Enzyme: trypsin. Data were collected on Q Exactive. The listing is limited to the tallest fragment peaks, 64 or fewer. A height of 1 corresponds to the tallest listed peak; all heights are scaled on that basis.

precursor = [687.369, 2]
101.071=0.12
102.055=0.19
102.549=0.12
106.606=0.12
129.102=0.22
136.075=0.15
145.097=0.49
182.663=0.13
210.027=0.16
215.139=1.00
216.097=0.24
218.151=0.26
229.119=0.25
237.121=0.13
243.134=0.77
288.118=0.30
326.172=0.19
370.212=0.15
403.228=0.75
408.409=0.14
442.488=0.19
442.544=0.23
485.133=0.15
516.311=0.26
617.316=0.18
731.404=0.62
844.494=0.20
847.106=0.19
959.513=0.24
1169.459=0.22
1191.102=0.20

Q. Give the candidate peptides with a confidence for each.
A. {"LETADISQLGQAK": 0.99}

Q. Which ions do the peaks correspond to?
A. 101.071 is imm. Q; 102.055 is imm. E; 129.102 is y1-H2O; 215.139 is a2; 216.097 is SQ internal; 218.151 is y2; 229.119 is DI internal; 243.134 is b2; 288.118 is TAD internal; 326.172 is b3-H2O; 403.228 is y4; 516.311 is y5; 731.404 is y7; 844.494 is y8; 959.513 is y9

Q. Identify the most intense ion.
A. The signal at m/z 215.139 is annotated a2: the first 2 residues (LE), charge 1+, minus CO.